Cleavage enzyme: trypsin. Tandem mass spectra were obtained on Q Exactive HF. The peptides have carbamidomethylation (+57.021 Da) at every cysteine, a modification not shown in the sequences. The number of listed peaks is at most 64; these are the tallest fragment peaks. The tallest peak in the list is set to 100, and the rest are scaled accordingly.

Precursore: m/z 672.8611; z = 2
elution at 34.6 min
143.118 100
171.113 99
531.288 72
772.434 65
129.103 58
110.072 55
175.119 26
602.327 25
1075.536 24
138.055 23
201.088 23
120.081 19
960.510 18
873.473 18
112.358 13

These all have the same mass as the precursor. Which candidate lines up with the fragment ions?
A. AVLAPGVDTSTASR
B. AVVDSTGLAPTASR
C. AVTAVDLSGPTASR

Answer: B (AVVDSTGLAPTASR). Match counts for b and y ions: 2 for A, 8 for B and 3 for C.

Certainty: 99%
Peak labels:
  143.118 a2
  171.113 b2
  531.288 y5
  772.434 y8
  175.119 y1
  602.327 y6
  1075.536 y11
  960.510 y10
  873.473 y9